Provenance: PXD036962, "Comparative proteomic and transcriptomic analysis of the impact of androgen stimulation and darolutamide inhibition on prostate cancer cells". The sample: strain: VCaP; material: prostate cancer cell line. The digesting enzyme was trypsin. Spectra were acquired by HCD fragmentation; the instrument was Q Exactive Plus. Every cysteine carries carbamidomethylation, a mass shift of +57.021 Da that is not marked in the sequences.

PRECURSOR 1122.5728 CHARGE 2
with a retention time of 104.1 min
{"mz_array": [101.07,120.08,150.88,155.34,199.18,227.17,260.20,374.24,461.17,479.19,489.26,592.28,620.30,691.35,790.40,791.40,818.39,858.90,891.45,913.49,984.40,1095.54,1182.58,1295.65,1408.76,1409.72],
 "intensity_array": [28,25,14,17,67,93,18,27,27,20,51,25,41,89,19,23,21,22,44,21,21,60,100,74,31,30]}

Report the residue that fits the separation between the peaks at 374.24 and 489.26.
The separation is 115.02, consistent with aspartate (D) at residue mass 115.03.

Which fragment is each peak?
  260.20 y2 +LK
  374.24 y3 +N
  489.26 y4 +D
  620.30 y5 +M
  691.35 y6 +A
  790.40 y7 +V
  891.45 y8 +T
  1095.54 y10 +GF
  1182.58 y11 +S
  1295.65 y12 +L
  1408.76 y13 +L
  227.17 b2 +LL
  818.39 b9-H2O
  199.18 a2
  120.08 imm. F

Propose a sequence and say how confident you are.
* LLMSGGGGYLLSGFTVAMDNLK (very high)